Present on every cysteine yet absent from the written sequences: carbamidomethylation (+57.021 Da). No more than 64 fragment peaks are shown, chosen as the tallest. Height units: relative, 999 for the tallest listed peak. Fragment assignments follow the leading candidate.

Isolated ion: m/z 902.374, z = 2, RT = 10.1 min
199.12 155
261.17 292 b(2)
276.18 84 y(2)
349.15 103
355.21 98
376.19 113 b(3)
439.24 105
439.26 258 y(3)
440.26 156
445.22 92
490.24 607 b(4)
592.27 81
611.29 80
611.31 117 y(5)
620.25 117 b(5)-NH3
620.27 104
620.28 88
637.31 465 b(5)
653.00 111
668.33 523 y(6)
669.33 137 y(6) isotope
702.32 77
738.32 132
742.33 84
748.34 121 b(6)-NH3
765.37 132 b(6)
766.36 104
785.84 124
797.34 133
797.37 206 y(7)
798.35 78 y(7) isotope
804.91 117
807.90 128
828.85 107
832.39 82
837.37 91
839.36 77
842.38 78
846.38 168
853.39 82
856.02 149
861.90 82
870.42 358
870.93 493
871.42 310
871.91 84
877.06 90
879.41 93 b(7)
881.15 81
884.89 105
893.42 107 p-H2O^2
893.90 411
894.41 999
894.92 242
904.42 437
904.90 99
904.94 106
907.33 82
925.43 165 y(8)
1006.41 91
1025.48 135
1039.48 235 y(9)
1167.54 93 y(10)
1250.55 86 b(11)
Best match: IM[Oxidation]DNFQNQEGGDYEK (confidence 99%)
Theoretical neutral mass: 1802.7417 Da | Intensity explained: 36% | Backbone bonds with an ion: 12 of 14 | Precursor neutral mass: 1802.733 Da

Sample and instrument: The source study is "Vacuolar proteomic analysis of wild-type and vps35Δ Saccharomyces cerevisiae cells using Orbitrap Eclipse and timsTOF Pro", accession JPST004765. The sample was obtained from Saccharomyces cerevisiae. Conditions of this sample: strain: BY4741; material: isolated vacuoles; genotype: wild type; time: stationary phase. Digestion enzyme: trypsin. Expect fragment mass errors of up to 0.5 m/z.